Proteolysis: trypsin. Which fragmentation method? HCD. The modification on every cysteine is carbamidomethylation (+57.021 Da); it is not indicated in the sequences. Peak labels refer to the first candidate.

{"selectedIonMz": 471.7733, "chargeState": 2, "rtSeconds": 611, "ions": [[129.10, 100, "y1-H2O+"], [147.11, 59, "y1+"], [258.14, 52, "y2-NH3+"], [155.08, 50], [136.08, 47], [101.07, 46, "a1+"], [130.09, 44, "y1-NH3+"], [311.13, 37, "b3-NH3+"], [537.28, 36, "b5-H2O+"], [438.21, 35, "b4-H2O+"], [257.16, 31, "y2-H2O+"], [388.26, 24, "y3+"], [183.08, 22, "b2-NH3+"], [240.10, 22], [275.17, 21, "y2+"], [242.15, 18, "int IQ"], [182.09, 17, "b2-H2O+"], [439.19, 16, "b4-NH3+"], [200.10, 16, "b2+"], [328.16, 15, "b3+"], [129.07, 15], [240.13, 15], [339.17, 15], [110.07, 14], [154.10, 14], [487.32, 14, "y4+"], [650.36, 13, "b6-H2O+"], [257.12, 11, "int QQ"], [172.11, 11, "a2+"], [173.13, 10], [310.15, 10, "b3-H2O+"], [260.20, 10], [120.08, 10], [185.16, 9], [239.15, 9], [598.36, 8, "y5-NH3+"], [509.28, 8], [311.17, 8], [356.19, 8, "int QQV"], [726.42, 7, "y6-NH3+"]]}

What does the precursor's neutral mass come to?
941.532 Da, which is the difference m/z − 1.00728 multiplied by 2.

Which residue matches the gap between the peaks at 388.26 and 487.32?
The peaks are 99.06 apart, matching valine (V) with residue mass 99.07.

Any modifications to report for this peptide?
None.

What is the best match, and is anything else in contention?
1. QAQQVIQK, probability 99%

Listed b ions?
b2 and b3.

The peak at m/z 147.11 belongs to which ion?
The ion observed at m/z 147.11 is y1+. It represents the last residue (K), charge 1+.

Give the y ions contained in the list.
y1, y2, y3 and y4.

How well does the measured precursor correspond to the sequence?
Calculation gives m/z 471.7720, hence an error of +2.8 ppm.